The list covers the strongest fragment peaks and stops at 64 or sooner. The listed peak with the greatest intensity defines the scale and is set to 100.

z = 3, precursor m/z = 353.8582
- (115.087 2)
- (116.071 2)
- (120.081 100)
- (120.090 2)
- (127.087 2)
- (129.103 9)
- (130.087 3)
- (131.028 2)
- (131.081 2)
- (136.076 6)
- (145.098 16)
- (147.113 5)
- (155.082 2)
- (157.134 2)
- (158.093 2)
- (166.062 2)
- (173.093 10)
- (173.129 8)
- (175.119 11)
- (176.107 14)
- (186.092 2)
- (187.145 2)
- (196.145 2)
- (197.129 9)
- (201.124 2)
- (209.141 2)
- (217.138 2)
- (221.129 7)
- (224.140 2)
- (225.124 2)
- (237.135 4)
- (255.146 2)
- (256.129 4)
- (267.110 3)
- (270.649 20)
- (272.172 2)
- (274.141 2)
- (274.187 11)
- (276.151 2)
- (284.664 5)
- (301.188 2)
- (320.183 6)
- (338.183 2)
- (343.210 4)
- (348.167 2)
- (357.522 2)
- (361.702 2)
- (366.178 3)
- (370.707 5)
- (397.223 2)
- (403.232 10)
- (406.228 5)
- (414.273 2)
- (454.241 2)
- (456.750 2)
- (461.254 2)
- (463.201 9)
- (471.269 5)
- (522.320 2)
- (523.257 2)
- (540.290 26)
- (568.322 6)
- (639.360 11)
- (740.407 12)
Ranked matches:
1. FTATVHEVR: confident, 99%
PTMs: none | Formula: C47H74N14O14 | Theoretical neutral mass: 1058.5509 Da | Share of listed intensity explained: 71% | Backbone bonds with an ion: 8 of 8 | Observed mass: 1058.553 Da | Residues the ladder does not order: none
Fragment assignments:
- (115.087 2) ?
- (116.071 2) ?
- (120.081 100) imm F
- (120.090 2) ?
- (127.087 2) ?
- (129.103 9) ?
- (130.087 3) ?
- (131.028 2) ?
- (131.081 2) ?
- (136.076 6) ?
- (145.098 16) int. TA-CO
- (147.113 5) ?
- (155.082 2) int. TA-H2O
- (157.134 2) ?
- (158.093 2) y1-NH3
- (166.062 2) ?
- (173.093 10) int. TA
- (173.129 8) int. TV-CO
- (175.119 11) y1
- (176.107 14) ?
- (186.092 2) ?
- (187.145 2) ?
- (196.145 2) ?
- (197.129 9) ?
- (201.124 2) int. TV
- (209.141 2) int. VH-CO
- (217.138 2) ?
- (221.129 7) a2
- (224.140 2) ?
- (225.124 2) ?
- (237.135 4) int. VH
- (255.146 2) ?
- (256.129 4) int. TAT-H2O
- (267.110 3) int. HE
- (270.649 20) y4++
- (272.172 2) ?
- (274.141 2) int. TAT
- (274.187 11) y2
- (276.151 2) ?
- (284.664 5) ?
- (301.188 2) ?
- (320.183 6) y5++
- (338.183 2) int. TVH
- (343.210 4) ?
- (348.167 2) int. VHE-H2O
- (357.522 2) ?
- (361.702 2) y6-H2O++
- (366.178 3) int. VHE
- (370.707 5) y6++
- (397.223 2) y7-H2O++
- (403.232 10) y3
- (406.228 5) y7++
- (414.273 2) ?
- (454.241 2) ?
- (456.750 2) y8++
- (461.254 2) ?
- (463.201 9) ?
- (471.269 5) ?
- (522.320 2) ?
- (523.257 2) ?
- (540.290 26) y4
- (568.322 6) ?
- (639.360 11) y5
- (740.407 12) y6

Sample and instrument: The sample was taken from Bombyx mori. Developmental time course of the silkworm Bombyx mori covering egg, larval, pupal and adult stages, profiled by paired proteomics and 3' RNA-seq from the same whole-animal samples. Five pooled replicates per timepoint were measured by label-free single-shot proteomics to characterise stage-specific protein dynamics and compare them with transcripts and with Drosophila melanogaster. Sample conditions: material: whole animal; time: pupa, day 3 post-pupation; stage: pupa. Protease for the digest: trypsin. For these measurements the instrument was Orbitrap Exploris 480 and fragmentation was done by HCD.